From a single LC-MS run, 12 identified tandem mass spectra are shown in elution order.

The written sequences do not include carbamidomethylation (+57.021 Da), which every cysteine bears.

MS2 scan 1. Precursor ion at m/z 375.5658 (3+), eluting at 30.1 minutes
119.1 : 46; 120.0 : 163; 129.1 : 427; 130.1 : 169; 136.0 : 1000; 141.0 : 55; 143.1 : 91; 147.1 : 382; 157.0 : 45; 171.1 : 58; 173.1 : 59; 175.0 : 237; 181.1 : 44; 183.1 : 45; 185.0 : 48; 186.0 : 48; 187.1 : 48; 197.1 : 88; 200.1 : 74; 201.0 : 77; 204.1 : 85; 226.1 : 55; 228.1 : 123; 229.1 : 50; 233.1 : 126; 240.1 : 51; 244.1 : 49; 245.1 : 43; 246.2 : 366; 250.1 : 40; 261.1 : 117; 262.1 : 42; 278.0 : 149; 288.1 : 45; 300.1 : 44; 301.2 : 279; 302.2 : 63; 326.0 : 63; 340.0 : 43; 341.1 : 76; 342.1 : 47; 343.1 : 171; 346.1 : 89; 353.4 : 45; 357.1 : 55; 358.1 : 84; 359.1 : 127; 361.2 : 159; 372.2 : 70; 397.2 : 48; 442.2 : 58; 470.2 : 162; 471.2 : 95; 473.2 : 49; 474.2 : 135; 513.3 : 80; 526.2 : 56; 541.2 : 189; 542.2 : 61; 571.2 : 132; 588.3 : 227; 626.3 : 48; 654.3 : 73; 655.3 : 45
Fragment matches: 147.1 (y1), 204.1 (y2), 301.2 (y3), 372.2 (y4), 136.0 (b2(2+)), 341.1 (b3), 470.2 (b4), 541.2 (b5), 654.3 (b6), 129.1 (a1 or y1-18), 542.2 (b5 M+1)
Best candidate: RIAEAIVAPGK, probability 99%
Theoretical neutral mass: 1123.6713 Da
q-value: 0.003
Measured neutral mass: 1123.676 Da
Residues the ladder does not order: R1-I2

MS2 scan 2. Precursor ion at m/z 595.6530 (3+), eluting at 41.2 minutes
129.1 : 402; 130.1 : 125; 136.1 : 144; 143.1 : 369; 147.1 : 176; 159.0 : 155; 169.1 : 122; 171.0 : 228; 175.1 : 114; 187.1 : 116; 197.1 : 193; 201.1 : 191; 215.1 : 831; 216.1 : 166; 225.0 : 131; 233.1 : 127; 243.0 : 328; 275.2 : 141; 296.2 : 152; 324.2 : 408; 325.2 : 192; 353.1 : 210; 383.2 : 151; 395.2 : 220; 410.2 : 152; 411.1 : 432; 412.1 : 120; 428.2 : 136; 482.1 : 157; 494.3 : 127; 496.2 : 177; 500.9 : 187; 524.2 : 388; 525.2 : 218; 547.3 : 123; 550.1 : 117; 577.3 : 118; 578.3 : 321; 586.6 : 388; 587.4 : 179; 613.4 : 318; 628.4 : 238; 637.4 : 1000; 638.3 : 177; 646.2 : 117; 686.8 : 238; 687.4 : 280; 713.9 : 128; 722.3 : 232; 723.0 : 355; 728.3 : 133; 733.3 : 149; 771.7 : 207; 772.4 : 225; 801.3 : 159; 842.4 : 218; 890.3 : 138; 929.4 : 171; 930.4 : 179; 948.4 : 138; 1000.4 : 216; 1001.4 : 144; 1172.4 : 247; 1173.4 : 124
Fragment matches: 147.1 (y1), 275.2 (y2), 613.4 (y6), 728.3 (y7), 1000.4 (y10), 500.9 (y10(2+)), 637.4 (y13(2+)), 686.8 (y14(2+)), 722.3 (y15(2+)), 482.1 (y15(3+)), 243.0 (b2), 129.1 (y1-18), 628.4 (y13-18(2+)), 225.0 (b2-18), 324.2 (b3-18), 395.2 (b4-18), 494.3 (b5-18), 215.1 (a2), 586.6 (y12(2+) or b12(2+)), 842.4 (y8 or b9), 1172.4 (b12 or y12), 1001.4 (y10 M+1)
Best candidate: EIVAVTGDGTNDGPALKK, probability 99%
Theoretical neutral mass: 1783.9316 Da
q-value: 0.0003
Measured neutral mass: 1783.937 Da
Residues the ladder does not order: E1-I2, T6-D8, G9-N11, G13-L16

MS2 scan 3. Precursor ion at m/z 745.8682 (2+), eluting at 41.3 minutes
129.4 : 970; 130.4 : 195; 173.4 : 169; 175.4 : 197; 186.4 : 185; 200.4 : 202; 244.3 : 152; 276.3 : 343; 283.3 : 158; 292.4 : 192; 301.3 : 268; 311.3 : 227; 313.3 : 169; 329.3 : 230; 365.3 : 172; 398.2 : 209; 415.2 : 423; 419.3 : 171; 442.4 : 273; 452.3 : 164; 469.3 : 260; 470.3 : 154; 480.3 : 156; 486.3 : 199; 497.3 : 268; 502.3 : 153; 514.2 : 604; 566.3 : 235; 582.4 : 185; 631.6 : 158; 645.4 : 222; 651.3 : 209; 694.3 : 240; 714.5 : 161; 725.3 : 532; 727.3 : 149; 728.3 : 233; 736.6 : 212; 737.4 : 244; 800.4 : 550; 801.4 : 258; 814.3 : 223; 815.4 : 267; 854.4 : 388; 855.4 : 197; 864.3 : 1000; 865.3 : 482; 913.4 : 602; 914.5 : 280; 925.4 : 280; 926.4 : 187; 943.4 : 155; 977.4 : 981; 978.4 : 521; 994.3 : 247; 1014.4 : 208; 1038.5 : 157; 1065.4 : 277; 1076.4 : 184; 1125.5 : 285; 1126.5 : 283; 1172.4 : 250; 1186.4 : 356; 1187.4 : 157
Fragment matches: 419.3 (y4), 566.3 (y5), 694.3 (y6), 864.3 (y8), 977.4 (y9), 1076.4 (y10), 301.3 (b3), 415.2 (b4), 514.2 (b5), 925.4 (b9), 398.2 (b4-17), 497.3 (b5-17), 486.3 (a5), 865.3 (y8 M+1), 926.4 (b9 M+1), 978.4 (y9 M+1)
Best candidate: DGQNVIGLQM[Oxidation]GTNK, probability 99%
Theoretical neutral mass: 1489.7195 Da
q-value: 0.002
Measured neutral mass: 1489.722 Da
Residues the ladder does not order: D1-Q3, G7-L8, G11-K14

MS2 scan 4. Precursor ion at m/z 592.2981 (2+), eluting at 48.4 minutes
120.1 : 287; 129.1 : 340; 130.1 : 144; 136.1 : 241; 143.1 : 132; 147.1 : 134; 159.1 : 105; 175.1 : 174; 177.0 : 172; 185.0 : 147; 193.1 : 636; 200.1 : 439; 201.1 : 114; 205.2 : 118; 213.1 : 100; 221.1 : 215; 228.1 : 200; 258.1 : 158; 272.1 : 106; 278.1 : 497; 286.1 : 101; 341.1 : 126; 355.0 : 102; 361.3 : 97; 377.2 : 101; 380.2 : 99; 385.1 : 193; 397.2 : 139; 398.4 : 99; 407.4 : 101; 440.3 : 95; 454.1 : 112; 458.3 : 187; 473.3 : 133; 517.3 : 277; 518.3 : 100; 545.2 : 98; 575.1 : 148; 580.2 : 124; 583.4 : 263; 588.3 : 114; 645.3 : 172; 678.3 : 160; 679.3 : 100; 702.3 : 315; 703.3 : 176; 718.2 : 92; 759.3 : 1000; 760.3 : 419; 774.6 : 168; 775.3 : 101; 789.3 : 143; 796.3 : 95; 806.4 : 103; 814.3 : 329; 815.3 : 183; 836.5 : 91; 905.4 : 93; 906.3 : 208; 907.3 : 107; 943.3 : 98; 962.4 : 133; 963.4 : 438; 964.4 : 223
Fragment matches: 175.1 (y1), 517.3 (y5), 588.3 (y6), 645.3 (y7), 702.3 (y8), 759.3 (y9), 380.2 (y9(2+)), 906.3 (y10), 963.4 (y11), 221.1 (b2), 278.1 (b3), 258.1 (y2-18), 193.1 (a2), 397.2 (a4), 454.1 (a5 or y10(2+)), 583.4 (precursor-18(2+)), 120.1 (imm F), 136.1 (imm Y), 518.3 (y5 M+1), 703.3 (y8 M+1), 760.3 (y9 M+1), 907.3 (y10 M+1), 964.4 (y11 M+1)
Best candidate: GYGFGGGAGALTR, probability 99%
Theoretical neutral mass: 1182.5782 Da
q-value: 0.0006
Source protein: LIM zinc-binding domain-containing protein (A0A913YTC3)
Position in protein: 170-182
Measured neutral mass: 1182.582 Da
Residues the ladder does not order: G1-Y2, G9-T12

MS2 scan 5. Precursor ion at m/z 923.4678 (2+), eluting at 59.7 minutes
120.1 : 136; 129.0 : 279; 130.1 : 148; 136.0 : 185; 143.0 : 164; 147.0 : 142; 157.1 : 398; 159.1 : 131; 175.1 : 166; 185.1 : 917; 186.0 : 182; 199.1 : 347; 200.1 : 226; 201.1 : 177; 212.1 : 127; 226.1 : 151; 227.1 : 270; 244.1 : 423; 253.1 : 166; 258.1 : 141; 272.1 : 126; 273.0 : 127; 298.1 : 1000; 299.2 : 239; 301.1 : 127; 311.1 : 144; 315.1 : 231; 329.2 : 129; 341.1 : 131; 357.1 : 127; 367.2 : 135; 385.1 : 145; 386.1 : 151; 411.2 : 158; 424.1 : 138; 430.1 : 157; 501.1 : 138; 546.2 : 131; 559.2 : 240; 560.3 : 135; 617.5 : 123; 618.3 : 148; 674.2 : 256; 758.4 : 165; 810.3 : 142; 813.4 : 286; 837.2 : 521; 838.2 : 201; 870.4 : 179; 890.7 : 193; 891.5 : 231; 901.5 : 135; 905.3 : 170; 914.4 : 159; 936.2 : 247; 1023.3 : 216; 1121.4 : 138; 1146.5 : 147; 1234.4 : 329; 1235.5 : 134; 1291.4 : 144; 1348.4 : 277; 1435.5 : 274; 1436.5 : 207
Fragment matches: 147.0 (y1), 244.1 (y2), 315.1 (y3), 430.1 (y4), 559.2 (y5), 674.2 (y6), 837.2 (y7), 936.2 (y8), 1023.3 (y9), 1234.4 (y11), 1291.4 (y12), 1348.4 (y13), 1435.5 (y14), 185.1 (b2), 298.1 (b3), 411.2 (b4), 129.0 (y1-18), 226.1 (y2-18), 157.1 (a2), 914.4 (precursor-18(2+)), 136.0 (imm Y), 838.2 (y7 M+1), 1235.5 (y11 M+1), 1436.5 (y14 M+1)
Best candidate: AIIISGGPNSVYDEDAPK, probability 99%
Theoretical neutral mass: 1844.9156 Da
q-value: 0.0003
Source protein: GMP synthase (glutamine-hydrolyzing) (A0A913X9A4)
Position in protein: 79-96
Measured neutral mass: 1844.921 Da
Residues the ladder does not order: A1-I2, P8-N9

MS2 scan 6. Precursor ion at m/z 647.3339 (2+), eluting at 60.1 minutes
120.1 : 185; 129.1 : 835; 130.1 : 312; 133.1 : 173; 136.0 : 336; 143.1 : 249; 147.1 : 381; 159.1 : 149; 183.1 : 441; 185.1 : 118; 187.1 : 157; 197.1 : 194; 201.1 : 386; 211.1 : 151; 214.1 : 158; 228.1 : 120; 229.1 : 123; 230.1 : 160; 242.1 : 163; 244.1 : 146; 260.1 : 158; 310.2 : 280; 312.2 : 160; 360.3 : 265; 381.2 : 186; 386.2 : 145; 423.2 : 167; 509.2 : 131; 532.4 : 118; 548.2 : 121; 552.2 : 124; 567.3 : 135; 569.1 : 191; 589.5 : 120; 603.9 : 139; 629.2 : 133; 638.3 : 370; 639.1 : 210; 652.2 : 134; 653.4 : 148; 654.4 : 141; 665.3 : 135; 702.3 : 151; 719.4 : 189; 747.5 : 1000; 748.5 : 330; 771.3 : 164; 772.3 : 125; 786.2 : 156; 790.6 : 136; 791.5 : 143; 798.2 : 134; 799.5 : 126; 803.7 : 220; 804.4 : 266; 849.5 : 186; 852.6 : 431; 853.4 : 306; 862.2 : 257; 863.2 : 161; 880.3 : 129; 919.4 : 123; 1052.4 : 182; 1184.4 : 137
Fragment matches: 147.1 (y1), 260.1 (y2), 423.2 (y3), 552.2 (y4), 665.3 (y5), 1052.4 (y8), 242.1 (b2), 629.2 (b5), 129.1 (y1-18), 214.1 (a2), 638.3 (precursor-18(2+)), 136.0 (imm Y)
Best candidate: QLEEEIEYLK, probability 99%
Theoretical neutral mass: 1292.6500 Da
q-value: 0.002
Source protein: non-specific serine/threonine protein kinase (A0A913YF68)
Position in protein: 811-820
Measured neutral mass: 1292.653 Da
Residues the ladder does not order: Q1-L2

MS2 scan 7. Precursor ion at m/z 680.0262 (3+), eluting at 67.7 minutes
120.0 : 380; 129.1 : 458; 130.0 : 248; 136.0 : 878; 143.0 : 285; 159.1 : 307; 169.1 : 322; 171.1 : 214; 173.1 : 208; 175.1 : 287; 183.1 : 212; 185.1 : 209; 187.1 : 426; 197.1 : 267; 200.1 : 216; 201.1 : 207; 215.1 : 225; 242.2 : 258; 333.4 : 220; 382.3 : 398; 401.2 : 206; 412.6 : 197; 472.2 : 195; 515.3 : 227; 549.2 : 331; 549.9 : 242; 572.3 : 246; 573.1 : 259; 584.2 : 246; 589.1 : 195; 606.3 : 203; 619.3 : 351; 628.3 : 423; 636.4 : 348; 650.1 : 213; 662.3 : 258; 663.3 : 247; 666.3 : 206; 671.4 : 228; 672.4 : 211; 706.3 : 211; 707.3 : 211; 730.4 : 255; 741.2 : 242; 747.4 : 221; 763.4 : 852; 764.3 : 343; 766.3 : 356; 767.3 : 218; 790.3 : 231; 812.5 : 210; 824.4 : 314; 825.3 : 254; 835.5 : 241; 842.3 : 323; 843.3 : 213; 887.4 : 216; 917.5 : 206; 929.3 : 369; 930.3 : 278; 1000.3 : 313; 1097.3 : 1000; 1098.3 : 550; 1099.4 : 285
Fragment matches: 175.1 (y1), 619.3 (y5), 766.3 (y6), 929.3 (y7), 1000.3 (y8), 1097.3 (y9), 549.2 (y9(2+)), 706.3 (y12(2+)), 242.2 (b2), 628.3 (b6), 741.2 (b7), 842.3 (b8), 120.0 (imm F), 136.0 (imm Y), 843.3 (b8 M+1), 930.3 (y7 M+1), 1098.3 (y9 M+1)
Best candidate: KITDAVITVPAYFNDSQR, probability 99%
Theoretical neutral mass: 2037.0531 Da
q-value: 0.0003
Source protein: Heat shock protein 70 (A0A913Y9W6)
Position in protein: 138-155
Measured neutral mass: 2037.057 Da
Residues the ladder does not order: K1-I2, T3-V6, N14-Q17

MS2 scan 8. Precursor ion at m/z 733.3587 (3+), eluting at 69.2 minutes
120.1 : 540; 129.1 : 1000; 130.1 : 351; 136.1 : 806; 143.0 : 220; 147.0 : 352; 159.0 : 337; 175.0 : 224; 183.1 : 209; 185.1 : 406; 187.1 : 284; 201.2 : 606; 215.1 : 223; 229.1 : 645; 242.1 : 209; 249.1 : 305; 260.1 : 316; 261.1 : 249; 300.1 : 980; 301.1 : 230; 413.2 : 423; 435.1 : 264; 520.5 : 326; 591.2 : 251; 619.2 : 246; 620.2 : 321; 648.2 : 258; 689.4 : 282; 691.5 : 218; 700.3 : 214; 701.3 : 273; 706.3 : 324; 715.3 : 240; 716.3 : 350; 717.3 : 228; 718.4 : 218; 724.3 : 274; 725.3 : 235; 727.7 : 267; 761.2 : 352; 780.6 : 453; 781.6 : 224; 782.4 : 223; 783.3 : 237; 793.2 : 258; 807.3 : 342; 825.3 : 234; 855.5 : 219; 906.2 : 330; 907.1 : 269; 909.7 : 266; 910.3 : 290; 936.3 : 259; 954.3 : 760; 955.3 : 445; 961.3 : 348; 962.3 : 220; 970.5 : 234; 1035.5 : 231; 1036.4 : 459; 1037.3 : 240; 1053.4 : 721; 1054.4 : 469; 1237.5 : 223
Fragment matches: 147.0 (y1), 1237.5 (y10), 619.2 (y10(2+)), 413.2 (y10(3+)), 1035.5 (y18(2+)), 648.2 (b6), 761.2 (b7), 961.3 (b9), 936.3 (b17-17(2+) or b17-18(2+)), 120.1 (imm F), 136.1 (imm Y), 962.3 (b9 M+1)
Best candidate: KAFDDAIAELDNLKDDNYK, probability 90%
Theoretical neutral mass: 2197.0539 Da
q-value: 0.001
Source protein: 14-3-3 domain-containing protein (A0A913Y920)
Position in protein: 202-220
Measured neutral mass: 2197.054 Da
Residues the ladder does not order: A2-A6, A8-E9, L10-Y18

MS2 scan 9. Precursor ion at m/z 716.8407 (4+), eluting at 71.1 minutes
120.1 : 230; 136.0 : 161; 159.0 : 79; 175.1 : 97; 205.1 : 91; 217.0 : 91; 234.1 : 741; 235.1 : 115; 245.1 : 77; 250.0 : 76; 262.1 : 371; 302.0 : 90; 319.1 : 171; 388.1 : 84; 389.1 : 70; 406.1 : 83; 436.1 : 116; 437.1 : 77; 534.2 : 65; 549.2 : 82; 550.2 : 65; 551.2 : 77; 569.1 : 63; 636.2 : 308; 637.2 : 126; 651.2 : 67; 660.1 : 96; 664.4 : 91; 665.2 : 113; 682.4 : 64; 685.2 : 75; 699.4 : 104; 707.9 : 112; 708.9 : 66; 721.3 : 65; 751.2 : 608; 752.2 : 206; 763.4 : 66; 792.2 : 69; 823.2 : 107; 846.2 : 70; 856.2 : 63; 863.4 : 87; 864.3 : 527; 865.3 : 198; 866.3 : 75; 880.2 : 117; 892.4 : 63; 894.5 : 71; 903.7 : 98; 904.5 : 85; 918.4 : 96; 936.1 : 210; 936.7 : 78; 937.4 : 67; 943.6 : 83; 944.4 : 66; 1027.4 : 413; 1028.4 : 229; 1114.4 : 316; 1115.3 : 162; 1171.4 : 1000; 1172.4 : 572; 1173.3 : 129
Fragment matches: 721.3 (y7), 792.2 (y8), 863.4 (y9), 864.3 (b7), 120.1 (imm F), 136.0 (imm Y), 865.3 (b7 M+1)
Best candidate: EKLCYVALDFEQEM[Oxidation]QTAAASSSLEK, probability 90%
Theoretical neutral mass: 2863.3256 Da
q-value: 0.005
Source protein: Actin (A0A913Y8A7)
Position in protein: 215-239
Measured neutral mass: 2863.334 Da
Residues the ladder does not order: E1-A7, L8-T16, A19-K25

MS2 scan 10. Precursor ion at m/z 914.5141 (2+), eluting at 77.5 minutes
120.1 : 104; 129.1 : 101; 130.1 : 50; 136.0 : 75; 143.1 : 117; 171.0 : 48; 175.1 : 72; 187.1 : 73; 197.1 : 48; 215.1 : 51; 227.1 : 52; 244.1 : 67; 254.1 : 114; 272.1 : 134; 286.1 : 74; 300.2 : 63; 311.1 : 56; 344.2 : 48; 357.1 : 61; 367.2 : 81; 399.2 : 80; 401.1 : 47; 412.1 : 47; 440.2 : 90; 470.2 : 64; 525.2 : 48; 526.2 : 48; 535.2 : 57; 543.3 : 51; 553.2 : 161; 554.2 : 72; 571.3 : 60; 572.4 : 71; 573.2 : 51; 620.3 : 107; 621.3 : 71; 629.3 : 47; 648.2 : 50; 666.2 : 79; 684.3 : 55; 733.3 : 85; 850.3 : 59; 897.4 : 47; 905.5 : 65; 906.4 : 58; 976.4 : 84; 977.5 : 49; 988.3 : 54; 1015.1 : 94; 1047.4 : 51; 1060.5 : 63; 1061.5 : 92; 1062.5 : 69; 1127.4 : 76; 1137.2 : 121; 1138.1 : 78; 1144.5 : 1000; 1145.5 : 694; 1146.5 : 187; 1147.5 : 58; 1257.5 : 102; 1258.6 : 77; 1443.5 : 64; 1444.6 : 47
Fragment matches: 175.1 (y1), 620.3 (y6), 733.3 (y7), 976.4 (y10), 1047.4 (y11), 1144.5 (y12), 1257.5 (y13), 629.3 (y13(2+)), 171.0 (b2), 272.1 (b3), 571.3 (b6), 684.3 (b7), 254.1 (b3-18), 367.2 (b4-18), 553.2 (b6-18), 666.2 (b7-18), 143.1 (a2), 244.1 (a3), 543.3 (a6), 905.5 (precursor-18(2+)), 977.5 (y10 M+1), 1145.5 (y12 M+1), 1258.6 (y13 M+1)
Best candidate: GLTIGELPAGSVIGTSSLR, probability 99%
Theoretical neutral mass: 1827.0102 Da
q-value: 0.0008
Source protein: hydroxymethylbilane synthase (A0A913YLW4)
Position in protein: 116-134
Measured neutral mass: 1827.014 Da
Residues the ladder does not order: G1-L2, I4-E6, G10-V12, G14-L18

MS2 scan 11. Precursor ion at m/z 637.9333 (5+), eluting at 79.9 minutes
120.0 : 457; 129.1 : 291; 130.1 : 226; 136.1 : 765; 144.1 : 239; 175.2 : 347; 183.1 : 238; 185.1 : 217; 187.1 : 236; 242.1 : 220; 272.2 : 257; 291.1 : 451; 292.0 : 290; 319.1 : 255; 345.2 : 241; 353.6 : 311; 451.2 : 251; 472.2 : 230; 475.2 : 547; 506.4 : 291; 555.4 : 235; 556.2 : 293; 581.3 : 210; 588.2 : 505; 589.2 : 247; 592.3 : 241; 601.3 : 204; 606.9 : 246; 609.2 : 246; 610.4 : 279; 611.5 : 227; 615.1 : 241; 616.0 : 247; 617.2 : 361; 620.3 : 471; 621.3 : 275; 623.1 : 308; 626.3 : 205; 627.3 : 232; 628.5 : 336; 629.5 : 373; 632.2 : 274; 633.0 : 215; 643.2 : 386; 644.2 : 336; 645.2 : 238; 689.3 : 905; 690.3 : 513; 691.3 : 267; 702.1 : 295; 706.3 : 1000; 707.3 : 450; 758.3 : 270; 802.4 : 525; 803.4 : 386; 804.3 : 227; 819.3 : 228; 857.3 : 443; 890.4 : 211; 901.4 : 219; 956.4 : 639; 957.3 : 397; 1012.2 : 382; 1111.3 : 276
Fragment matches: 175.2 (y1), 609.2 (y5), 706.3 (y6), 819.3 (y7), 890.4 (y8), 702.1 (y12(2+)), 592.3 (y5-17), 185.1 (b2-18), 242.1 (b3-18), 601.3 (b6-18), 472.2 (y4 or b5), 120.0 (imm F), 136.1 (imm Y), 707.3 (y6 M+1)
Best candidate: TTGIVFDSGDGVSHTVPIYEGYALPHAIIR, probability 90%
Theoretical neutral mass: 3184.6193 Da
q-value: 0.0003
Measured neutral mass: 3184.630 Da
Residues the ladder does not order: T1-I18, Y19-Y22, H26-I29

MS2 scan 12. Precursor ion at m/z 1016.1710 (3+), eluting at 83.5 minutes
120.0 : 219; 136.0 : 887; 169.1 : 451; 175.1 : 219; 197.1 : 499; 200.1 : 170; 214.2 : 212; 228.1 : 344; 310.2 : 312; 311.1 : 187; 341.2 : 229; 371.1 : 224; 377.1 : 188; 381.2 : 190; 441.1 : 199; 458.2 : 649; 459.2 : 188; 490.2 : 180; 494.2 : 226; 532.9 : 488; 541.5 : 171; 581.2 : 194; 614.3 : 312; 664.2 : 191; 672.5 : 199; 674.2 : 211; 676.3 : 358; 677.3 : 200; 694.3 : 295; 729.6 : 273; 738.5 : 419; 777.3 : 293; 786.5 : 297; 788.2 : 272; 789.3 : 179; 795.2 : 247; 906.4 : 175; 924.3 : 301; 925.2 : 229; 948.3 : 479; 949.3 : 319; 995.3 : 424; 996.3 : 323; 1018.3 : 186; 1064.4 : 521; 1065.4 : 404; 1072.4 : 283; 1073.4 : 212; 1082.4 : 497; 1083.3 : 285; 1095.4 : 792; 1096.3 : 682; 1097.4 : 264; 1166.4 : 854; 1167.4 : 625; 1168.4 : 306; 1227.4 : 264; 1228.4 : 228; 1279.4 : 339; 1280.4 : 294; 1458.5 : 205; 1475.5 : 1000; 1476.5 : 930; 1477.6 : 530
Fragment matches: 175.1 (y1), 371.1 (y3), 458.2 (y4), 674.2 (y6), 788.2 (y7), 948.3 (y8), 1095.4 (y9), 1166.4 (y10), 1279.4 (y11), 1475.5 (y13), 738.5 (y13(2+)), 494.2 (b4), 581.2 (b5), 694.3 (b6), 924.3 (b8), 995.3 (b9), 1082.4 (b10), 1458.5 (b13), 441.1 (y4-17), 676.3 (b6-18), 906.4 (b8-18), 1064.4 (b10-18), 1227.4 (b11-18), 777.3 (b7-18 or b14-18(2+)), 795.2 (b7 or y14(2+)), 120.0 (imm F), 136.0 (imm Y), 459.2 (y4 M+1), 677.3 (b6-18 M+1), 789.3 (y7 M+1), 925.2 (b8 M+1), 949.3 (y8 M+1), 996.3 (b9 M+1), 1065.4 (b10-18 M+1), 1083.3 (b10 M+1), 1096.3 (y9 M+1), 1167.4 (y10 M+1), 1280.4 (y11 M+1), 1476.5 (y13 M+1)
Best candidate: IDHQSITEASYVNIPVIAFCNTDSPVR, probability 99%
Theoretical neutral mass: 3045.4866 Da
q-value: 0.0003
Source protein: Small ribosomal subunit protein uS2 (A0A913XE13)
Position in protein: 129-155
Measured neutral mass: 3045.491 Da
Residues the ladder does not order: I1-Q4, T7-E8, Y11-N13, P15-V16, T22-D23, P25-V26

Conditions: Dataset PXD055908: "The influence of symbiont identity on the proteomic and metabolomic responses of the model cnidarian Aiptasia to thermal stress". The sample was taken from Exaiptasia diaphana. Peptides were generated by digestion with trypsin. The peptide ions were fragmented by HCD; the mass spectrometer was Orbitrap Fusion Lumos. Fragment tolerance: 0.5 m/z.